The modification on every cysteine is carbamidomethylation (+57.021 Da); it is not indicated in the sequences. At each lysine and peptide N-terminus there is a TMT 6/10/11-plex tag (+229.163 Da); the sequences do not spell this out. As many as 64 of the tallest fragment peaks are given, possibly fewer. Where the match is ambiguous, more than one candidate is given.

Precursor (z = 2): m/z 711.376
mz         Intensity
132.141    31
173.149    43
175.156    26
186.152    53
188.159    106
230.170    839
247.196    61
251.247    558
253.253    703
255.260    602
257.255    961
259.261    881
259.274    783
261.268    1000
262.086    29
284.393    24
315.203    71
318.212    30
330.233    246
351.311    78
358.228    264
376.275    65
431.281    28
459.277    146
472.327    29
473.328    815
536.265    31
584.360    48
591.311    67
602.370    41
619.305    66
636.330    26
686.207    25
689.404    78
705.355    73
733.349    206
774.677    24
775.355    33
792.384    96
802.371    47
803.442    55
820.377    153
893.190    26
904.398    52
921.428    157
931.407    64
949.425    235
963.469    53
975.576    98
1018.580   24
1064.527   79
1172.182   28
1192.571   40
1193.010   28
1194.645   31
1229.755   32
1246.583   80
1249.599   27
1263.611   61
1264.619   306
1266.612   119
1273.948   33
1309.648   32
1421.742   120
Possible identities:
1. QTCNSEPK (secure, 99%)
PTMs: only the fixed ones
Molecular formula: C53[13C]8H102N14[15N]2O20S
Bonds covered: 7 of 7
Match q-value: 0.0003
Species: Mytilus galloprovincialis
Residues the ladder does not order: none
What each peak is: tag ion 230.17, a1 330.23, b1 358.23, y1 376.28, a2 431.28, b2 459.28, y2 473.33, y3-H2O 584.36, a3 591.31, y3 602.37, b3 619.31, y4 689.40, a4 705.36, b4 733.35, a5 792.38, b5-H2O 802.37, y5 803.44, b5 820.38, a6 921.43, b6-H2O 931.41, b6 949.43, y6 963.47, y7 1064.53, parent 1421.74

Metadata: Sample: Mytilus galloprovincialis. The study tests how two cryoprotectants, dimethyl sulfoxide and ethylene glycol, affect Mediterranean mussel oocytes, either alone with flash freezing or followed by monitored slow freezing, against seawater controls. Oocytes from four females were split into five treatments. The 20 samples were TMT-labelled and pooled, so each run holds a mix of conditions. Sample details: material: oocytes; multiplexed conditions: seawater control, DMSO 1.5 M, ethylene glycol 1.5 M, each cryoprotectant with flash freezing or monitored slow freezing; fraction: 3. Cleaved with trypsin. MS/MS acquired on LTQ Orbitrap Elite.